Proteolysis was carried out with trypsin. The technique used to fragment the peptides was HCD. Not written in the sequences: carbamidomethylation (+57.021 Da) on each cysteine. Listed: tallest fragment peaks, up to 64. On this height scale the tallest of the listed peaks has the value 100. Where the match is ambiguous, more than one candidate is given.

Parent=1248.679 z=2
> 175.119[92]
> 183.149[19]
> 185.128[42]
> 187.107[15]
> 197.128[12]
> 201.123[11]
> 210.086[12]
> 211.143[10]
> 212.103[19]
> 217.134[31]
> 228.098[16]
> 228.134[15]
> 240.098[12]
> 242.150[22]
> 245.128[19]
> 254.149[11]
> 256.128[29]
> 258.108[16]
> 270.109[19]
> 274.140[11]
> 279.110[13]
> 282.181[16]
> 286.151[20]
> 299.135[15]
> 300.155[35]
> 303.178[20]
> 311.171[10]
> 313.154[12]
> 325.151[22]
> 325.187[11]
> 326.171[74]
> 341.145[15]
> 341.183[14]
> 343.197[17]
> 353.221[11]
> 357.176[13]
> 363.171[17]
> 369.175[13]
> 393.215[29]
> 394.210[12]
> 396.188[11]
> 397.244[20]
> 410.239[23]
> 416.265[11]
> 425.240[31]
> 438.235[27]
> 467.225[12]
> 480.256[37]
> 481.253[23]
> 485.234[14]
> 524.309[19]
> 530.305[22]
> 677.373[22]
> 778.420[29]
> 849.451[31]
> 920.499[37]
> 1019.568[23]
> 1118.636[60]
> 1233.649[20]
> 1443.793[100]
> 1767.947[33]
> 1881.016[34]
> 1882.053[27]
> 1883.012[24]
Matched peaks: {"175.119": "y1 +R", "303.178": "y2 +Q", "416.265": "y3 +L", "530.305": "y4 +N", "677.373": "y5 +F", "778.420": "y6 +T", "849.451": "y7 +A", "920.499": "y8 +A", "1019.568": "y9 +V", "1118.636": "y10 +V", "1233.649": "y11 +D", "1443.793": "y13 +PL", "1767.947": "y16 +N(-nh3)NL", "1881.016": "y17 +I", "185.128": "b2 +LA", "242.150": "b3 +G", "343.197": "b4 +T", "286.151": "y2-NH3", "325.187": "b4-H2O", "183.149": "int. LP-CO", "187.107": "int. SV", "211.143": "int. LP", "228.134": "int. NL", "256.128": "int. SSV-H2O", "274.140": "int. SSV", "325.151": "int. IN(-nh3)N", "326.171": "int. PLD", "425.240": "int. PLDV", "438.235": "int. IN(-nh3)NL", "524.309": "int. PLDVV"}
Hits:
#1 LAGTSSVIN(-nh3)NLPLDVVAATFNLQR - 0.40
#2 LAGTSSVINN(-nh3)LPLDVVAATFNLQR - 0.35
#3 other - 0.25
The site of the modification is ambiguous.
Neutral mass: 2495.343 Da